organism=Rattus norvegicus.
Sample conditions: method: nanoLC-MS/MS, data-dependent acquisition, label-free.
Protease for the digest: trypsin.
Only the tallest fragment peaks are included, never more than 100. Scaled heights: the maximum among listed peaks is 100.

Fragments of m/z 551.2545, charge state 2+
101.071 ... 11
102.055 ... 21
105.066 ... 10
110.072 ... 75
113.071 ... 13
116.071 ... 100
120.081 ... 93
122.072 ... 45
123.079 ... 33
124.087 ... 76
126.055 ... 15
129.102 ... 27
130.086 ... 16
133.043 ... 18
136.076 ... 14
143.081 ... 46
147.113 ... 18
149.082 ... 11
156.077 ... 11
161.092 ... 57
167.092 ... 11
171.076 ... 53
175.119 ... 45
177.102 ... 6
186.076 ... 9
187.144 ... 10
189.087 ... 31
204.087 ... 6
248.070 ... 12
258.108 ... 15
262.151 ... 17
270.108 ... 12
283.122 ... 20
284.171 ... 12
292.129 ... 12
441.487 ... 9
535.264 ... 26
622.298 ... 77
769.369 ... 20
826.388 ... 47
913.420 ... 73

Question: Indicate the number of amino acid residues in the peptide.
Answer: 10 residues.

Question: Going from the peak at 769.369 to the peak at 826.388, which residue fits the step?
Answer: The observed gap, 57.019, agrees with the residue mass of glycine (G), 57.021.

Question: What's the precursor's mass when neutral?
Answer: By the relation M = (m/z − 1.00728) × 2, M is 1100.494 Da.

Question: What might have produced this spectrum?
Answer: STSGFSC(cam)LSR
How sure: 0.99
Runners-up: n/a

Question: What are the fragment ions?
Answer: 120.081 immonium F, 622.298 y5, 913.420 y8, 161.092 a2, 171.076 b2-H2O, 826.388 y7, 175.119 y1, 189.087 b2, 535.264 y4, 769.369 y6, 133.043 immonium C(cam), 262.151 y2, 258.108 b3-H2O, 248.070 internal SC(cam), 292.129 internal SGF